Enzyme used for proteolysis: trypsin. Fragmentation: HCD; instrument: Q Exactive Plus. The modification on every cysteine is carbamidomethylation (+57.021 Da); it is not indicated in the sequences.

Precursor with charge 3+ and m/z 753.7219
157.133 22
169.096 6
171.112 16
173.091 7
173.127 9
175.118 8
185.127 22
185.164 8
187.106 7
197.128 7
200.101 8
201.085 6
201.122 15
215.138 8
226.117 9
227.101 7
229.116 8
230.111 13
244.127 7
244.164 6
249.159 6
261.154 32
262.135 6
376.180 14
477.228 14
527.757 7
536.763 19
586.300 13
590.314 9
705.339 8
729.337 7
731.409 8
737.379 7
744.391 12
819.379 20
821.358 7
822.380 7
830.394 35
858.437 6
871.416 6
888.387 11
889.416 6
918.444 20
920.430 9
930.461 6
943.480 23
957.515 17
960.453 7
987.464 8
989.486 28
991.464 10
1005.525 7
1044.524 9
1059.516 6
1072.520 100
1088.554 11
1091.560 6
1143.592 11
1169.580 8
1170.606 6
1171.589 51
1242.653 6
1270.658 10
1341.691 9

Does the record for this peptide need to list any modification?
No reportable modification.

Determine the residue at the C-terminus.
Lysine (K).

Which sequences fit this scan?
ALTERGSDIEVVAVNDLTDNK
Conf.: 99%
Close rivals: nothing close

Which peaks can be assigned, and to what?
a2 at 157.13 | internal VA at 171.11 | b2 at 185.13 | internal LT-H2O at 197.13 | internal DI-CO at 201.12 | internal LT at 215.14 | internal DI at 229.12 | y4-H2O²⁺ at 230.11 | y2-NH3 at 244.13 | y2 at 261.15 | y3 at 376.18 | y4 at 477.23 | b10-H2O²⁺ at 527.76 | b10²⁺ at 536.76 | b11²⁺ at 586.30 | y5 at 590.31 | y6 at 705.34 | y7 at 819.38 | b8 at 830.39 | y8 at 918.44 | b9 at 943.48 | y9 at 989.49 | a10 at 1044.52 | b10 at 1072.52 | y10 at 1088.55 | a11 at 1143.59 | b11 at 1171.59 | b12 at 1270.66 | b13 at 1341.69

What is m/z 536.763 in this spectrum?
The identity of the m/z 536.763 peak is b10²⁺: the first 10 residues (ALTERGSDIE), charge 2+.